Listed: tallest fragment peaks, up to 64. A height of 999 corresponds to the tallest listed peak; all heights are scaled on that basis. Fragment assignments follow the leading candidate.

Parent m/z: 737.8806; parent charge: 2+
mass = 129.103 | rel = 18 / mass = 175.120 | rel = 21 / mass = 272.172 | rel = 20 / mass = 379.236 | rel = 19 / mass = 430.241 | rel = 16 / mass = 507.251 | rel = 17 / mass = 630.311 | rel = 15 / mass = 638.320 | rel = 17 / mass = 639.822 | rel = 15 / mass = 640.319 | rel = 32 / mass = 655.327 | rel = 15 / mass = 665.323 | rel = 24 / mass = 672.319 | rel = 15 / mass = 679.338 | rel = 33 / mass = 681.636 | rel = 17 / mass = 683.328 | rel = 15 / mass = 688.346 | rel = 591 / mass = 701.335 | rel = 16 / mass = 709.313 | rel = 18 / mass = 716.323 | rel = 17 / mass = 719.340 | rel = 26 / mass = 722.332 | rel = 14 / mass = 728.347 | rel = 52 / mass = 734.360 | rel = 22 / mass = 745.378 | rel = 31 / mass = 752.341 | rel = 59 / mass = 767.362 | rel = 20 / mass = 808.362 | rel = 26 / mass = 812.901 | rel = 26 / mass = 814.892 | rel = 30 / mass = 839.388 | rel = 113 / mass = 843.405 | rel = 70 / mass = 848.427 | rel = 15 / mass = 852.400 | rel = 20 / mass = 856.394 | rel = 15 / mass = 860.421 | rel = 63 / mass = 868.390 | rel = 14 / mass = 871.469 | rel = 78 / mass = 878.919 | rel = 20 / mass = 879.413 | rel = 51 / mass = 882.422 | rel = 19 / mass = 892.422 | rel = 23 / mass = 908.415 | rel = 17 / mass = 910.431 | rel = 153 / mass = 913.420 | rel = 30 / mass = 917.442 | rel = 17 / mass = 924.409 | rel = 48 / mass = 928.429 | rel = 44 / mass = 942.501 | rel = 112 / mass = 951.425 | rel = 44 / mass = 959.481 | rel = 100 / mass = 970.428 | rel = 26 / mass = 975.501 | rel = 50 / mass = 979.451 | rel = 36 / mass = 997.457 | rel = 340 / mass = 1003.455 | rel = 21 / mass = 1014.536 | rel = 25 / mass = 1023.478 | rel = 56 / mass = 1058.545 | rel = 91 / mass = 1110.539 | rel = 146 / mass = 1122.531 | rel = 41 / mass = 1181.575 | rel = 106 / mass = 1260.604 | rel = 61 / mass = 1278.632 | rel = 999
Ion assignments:
175.120  y1
379.236  internal-PPAL
507.251  y5
639.822  y14²⁺
665.323  y7
679.338  y15-H2O²⁺
688.346  y15²⁺
839.388  y9
892.422  y10-H2O
910.431  y10
979.451  y11-H2O
997.457  y11
1110.539  y12
1181.575  y13
1278.632  y14
Interpretation: VPPALSASSSASASSR
Posterior probability: 0.99
Competing matches: none in contention
Formula: C60H103N19O24; Theoretical neutral mass: 1473.7423 Da; Precursor error: +2.9 ppm; Intensity explained: 61%; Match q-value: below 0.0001; Protein: Ribosomal L1p/L10e family protein (BN1205_099850, B6K9E1); Location: 54-69; Observed mass: 1473.747 Da

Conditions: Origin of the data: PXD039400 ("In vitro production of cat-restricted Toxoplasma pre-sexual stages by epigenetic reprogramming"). Species in the dataset: Homo sapiens and Toxoplasma gondii RH. Sample conditions: strain: RH AP2XII-1 mAID / AP2XI-2 mAID; material: infected human foreskin fibroblast cells; genotype: AP2XII-1 and AP2XI-2 conditional double knockdown (auxin-inducible degron); treatment: indole-3-acetic acid (AP2 depletion); time: 48 h; medium: DMEM with 10% fetal bovine serum. Protease for the digest: trypsin. The instrument used was Q Exactive HF.